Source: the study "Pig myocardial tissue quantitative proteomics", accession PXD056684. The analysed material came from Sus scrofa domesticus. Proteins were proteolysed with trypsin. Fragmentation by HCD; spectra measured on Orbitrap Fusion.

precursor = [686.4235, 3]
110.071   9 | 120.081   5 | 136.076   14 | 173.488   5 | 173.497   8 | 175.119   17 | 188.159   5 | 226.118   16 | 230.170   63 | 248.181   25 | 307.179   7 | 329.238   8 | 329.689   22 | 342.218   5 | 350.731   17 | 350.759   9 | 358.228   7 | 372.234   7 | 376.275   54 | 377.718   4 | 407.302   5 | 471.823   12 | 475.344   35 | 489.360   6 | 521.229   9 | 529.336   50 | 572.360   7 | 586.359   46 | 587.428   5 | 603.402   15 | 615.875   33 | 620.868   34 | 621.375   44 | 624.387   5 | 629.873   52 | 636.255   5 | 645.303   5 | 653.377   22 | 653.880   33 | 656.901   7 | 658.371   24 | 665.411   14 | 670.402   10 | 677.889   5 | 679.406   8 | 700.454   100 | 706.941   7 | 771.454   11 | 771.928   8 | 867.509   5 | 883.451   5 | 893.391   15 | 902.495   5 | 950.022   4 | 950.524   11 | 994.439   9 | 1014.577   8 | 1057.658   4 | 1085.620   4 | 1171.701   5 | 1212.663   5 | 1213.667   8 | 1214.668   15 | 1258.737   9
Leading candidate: [TMT6plex]-K[TMT6plex]ILEDNSVPQVK[TMT6plex]
Estimated probability: 99%
Formula: C84[13C]12H164N19[15N]3O26
Calculated monoisotopic mass: 2056.2501 Da
Precursor error: -0.7 ppm
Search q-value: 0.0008
Taxon: Sus scrofa
Termini: one end was not made by the enzyme
Interpreted peaks: {"376.275": "y1", "475.344": "y2", "603.402": "y3", "700.454": "y4", "350.731": "y4^2+", "587.428": "b1", "350.759": "b2^2+", "407.302": "b3^2+", "471.823": "b4^2+", "1057.658": "b5", "529.336": "b5^2+", "1171.701": "b6", "586.359": "b6^2+", "1258.737": "b7", "629.873": "b7^2+", "679.406": "b8^2+", "342.218": "y4-NH3^2+", "620.868": "b7-H2O^2+", "670.402": "b8-H2O^2+", "226.118": "internal PQ", "230.170": "intact tag", "621.375": "b7-H2O^2+ isotope"}